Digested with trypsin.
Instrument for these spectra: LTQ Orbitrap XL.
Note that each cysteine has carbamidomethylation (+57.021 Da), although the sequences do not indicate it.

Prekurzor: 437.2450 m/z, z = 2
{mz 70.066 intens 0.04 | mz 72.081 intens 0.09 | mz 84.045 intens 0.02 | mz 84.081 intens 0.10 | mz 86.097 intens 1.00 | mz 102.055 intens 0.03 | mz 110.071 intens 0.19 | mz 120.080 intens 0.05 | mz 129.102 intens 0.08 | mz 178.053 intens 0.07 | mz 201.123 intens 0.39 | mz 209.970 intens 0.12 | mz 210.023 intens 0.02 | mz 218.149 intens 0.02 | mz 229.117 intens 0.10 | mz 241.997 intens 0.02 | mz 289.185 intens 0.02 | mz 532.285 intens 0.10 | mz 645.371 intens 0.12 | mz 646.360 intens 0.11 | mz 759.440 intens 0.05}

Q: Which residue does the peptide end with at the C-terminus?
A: That is lysine (K).

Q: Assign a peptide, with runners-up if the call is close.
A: DLLGWAAK
Estimated probability: 99%

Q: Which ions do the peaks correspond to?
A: imm K-NH3 84.081, imm L/I 86.097, y1-H2O 129.102, a2 201.123, y2 218.149, b2 229.117, y3 289.185, y5 532.285, y6 645.371

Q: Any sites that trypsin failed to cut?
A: No missed sites.

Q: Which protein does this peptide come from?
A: Exopolyphosphatase (ppx, Q88CG5), residues 360 to 367.

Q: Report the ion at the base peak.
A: Assignment for m/z 86.097: imm L/I, i.e. the immonium ion of leucine or isoleucine.